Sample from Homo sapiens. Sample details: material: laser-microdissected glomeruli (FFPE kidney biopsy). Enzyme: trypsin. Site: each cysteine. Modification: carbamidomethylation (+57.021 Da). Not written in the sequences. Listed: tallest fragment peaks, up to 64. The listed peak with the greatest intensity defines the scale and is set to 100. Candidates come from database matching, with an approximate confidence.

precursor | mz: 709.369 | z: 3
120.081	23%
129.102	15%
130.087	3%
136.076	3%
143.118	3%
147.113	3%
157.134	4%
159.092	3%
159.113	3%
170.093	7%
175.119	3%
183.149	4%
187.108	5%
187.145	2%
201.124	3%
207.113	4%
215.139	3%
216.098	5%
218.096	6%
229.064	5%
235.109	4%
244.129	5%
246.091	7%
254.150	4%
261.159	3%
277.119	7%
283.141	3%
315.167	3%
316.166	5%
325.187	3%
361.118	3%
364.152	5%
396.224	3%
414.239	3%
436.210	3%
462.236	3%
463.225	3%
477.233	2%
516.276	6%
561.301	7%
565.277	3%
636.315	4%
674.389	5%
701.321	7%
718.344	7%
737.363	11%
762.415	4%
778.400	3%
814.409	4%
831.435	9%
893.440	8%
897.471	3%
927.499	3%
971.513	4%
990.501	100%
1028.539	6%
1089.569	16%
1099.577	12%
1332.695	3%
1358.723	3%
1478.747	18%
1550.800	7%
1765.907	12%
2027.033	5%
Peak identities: y1 +R (175.119), y4 +ENF (565.277), y4^2 (283.141), y5 +A (636.315), y6 +T (737.363), y7 +K[Formyl] (893.440), y8 +P (990.501), y9 +V (1089.569), y11 +DK (1332.695), y13 +FA (1550.800), y17 (2027.033), b2 +VS (187.108), b4 +FE (463.225), b3-H2O (316.166), a2 (159.113), SF-CO internal (207.113), SF internal (235.109), DK internal (244.129), PK[Formyl] internal (254.150), LF internal (261.159), FE internal (277.119), ADK internal (315.167), SFE internal (364.152), ADKV internal (414.239), FADK internal (462.236), SFEL internal (477.233), immonium F (120.081)
Likeliest peptide: VSFELFADKVPK[Formyl]TAENFR (probable)
Calculated monoisotopic mass: 2125.0844 Da | Explained intensity: 55% | Backbone bonds with an ion: 12 of 17 | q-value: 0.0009 | From protein: Peptidyl-prolyl cis-trans isomerase A (PPIA, P62937) | Neutral mass: 2125.085 Da | Order taken from the database: F3-E4, F6-A7, D8-K9, E15-F17